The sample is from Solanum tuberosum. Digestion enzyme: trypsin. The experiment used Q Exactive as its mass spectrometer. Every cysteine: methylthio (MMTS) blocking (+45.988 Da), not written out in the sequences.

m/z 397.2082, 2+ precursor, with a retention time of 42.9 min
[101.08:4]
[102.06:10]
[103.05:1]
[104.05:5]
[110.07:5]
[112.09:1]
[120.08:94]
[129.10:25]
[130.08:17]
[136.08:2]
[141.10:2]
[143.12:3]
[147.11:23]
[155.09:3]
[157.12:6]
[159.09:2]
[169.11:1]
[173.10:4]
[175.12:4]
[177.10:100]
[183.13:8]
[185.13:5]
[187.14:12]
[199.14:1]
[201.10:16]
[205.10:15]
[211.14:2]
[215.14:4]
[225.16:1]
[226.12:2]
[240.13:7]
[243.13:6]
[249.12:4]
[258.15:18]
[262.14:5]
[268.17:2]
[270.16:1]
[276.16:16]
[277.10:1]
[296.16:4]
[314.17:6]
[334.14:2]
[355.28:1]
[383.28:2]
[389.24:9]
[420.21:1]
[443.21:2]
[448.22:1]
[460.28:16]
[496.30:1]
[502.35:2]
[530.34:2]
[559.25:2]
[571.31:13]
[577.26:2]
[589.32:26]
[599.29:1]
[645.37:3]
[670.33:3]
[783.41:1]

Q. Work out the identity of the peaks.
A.
147.11,y1
276.16,y2
389.24,y3
460.28,y4
589.32,y5
205.10,b2
334.14,b3
129.10,y1-H2O
258.15,y2-H2O
571.31,y5-H2O
177.10,a2
185.13,int. AL
215.14,int. LE-CO
243.13,int. LE
296.16,int. EAL-H2O
314.17,int. EAL
443.21,int. EALE
102.06,E immonium
120.08,F immonium

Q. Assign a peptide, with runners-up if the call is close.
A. {"GFEALEK": "very likely"}

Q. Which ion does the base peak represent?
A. At m/z 177.10: a2, corresponding to the first 2 residues (GF), charge 1+, minus CO.